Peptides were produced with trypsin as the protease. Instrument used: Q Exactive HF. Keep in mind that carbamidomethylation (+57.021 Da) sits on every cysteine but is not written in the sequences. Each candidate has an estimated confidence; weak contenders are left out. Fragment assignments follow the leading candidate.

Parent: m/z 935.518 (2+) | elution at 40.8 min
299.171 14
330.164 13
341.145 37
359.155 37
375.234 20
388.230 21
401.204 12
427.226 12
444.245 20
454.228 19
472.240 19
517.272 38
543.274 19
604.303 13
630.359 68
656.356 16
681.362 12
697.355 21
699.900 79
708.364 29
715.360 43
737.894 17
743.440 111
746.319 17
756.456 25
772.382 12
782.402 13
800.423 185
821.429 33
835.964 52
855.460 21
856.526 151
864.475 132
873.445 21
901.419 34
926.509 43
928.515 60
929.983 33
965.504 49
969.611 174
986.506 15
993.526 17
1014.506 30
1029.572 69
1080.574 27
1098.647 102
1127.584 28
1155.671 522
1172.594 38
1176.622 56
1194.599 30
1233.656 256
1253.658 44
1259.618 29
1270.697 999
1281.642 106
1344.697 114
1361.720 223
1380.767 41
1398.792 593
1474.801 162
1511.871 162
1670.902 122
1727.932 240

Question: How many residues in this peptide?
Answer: It has 17 residues.

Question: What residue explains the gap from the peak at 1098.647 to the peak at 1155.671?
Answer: A residue mass of 57.021, that of glycine (G), matches the observed gap of 57.024.

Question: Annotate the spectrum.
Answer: 388.230 is y3 | 517.272 is y4 | 630.359 is y5 | 743.440 is y6 | 856.526 is y7 | 969.611 is y8 | 1098.647 is y9 | 1155.671 is y10 | 1270.697 is y11 | 1398.792 is y12 | 699.900 is y12++ | 1511.871 is y13 | 1727.932 is y15 | 864.475 is y15++ | 359.155 is b4 | 472.240 is b5 | 715.360 is b7 | 772.382 is b8 | 901.419 is b9 | 1014.506 is b10 | 1127.584 is b11 | 1253.658 is y11-NH3 | 1380.767 is y12-H2O | 341.145 is b4-H2O | 454.228 is b5-H2O | 697.355 is b7-H2O | 444.245 is a5 | 926.509 is parent-H2O++ | 330.164 is int(SEL) | 401.204 is int(ASEL)

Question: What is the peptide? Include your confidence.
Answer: AASELKDGEILLLENVR (very high, 99%)
Looks chimeric with: AVQQSTGTVAMGPVIQGFTKPVNDLSR, 3+, precursor 934.49. Ions: 299.171 is b3 | 375.234 is y3 | 427.226 is b4 | 604.303 is y5 | 800.423 is y7 | 928.515 is y8 | 1029.572 is y9 | 1233.656 is y11 | 1361.720 is y12 | 1474.801 is y13